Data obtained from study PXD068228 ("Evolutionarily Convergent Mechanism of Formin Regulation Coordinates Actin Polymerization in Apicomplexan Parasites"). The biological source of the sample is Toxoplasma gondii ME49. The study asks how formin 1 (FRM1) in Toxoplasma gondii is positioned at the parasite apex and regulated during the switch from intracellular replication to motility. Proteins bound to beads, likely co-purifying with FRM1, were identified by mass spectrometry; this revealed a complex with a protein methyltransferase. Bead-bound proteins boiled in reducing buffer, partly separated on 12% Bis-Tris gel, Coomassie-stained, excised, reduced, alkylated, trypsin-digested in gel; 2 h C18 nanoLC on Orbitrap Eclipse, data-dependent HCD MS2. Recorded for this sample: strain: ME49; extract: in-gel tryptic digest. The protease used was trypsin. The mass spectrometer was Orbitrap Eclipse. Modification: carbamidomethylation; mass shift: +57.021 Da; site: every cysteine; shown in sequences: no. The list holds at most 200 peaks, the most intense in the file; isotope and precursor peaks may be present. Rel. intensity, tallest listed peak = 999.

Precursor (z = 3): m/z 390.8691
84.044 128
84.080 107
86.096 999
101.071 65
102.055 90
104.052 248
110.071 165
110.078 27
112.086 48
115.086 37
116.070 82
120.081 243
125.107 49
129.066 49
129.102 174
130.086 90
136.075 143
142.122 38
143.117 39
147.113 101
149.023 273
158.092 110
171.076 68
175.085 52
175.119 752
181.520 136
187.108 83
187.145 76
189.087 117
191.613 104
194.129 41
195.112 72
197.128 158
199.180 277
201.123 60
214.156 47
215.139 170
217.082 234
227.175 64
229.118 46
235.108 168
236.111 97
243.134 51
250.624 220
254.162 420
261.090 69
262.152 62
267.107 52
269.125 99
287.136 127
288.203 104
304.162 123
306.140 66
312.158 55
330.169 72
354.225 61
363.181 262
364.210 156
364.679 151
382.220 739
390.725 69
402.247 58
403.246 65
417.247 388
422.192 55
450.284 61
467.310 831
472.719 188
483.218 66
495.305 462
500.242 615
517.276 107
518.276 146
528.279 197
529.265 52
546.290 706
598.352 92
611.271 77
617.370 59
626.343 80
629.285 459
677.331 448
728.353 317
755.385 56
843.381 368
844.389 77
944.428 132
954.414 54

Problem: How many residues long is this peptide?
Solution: The peptide is 10 residues long.

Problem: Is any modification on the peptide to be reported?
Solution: Modifications to report: none.

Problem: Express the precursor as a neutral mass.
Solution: A neutral mass of 1169.585 Da follows from (m/z − 1.00728) × 3.

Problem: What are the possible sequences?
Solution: {"ILTDVEHGMR": "near certain, 99%"}

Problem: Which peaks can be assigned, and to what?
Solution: 84.044 [immonium E-H2O]; 86.096 [immonium L/I]; 102.055 [immonium E]; 104.052 [immonium M]; 110.071 [immonium H]; 112.086 [immonium R-NH3]; 158.092 [y_1-NH3]; 175.119 [y_1]; 199.180 [a_2]; 227.175 [b_2]; 250.624 [y_4^2+]; 306.140 [y_5-H2O^2+]; 312.158 [int. LTD-H2O]; 330.169 [int. LTD]; 363.181 [y_3]; 364.679 [y_6^2+]; 422.192 [y_7^2+]; 472.719 [y_8^2+]; 483.218 [y_4-NH3]; 500.242 [y_4]; 529.265 [y_9^2+]; 611.271 [y_5-H2O]; 629.285 [y_5]; 728.353 [y_6]; 843.381 [y_7]; 844.389 [y_7 M+1]; 944.428 [y_8]
Probably co-isolated: RPQIMELER, 3+, precursor 391.21. Ions: 254.162 [b_2]; 304.162 [y_2]; 382.220 [b_3]; 417.247 [y_3]; 495.305 [b_4]; 546.290 [y_4]; 626.343 [b_5]; 677.331 [y_5]; 755.385 [b_6]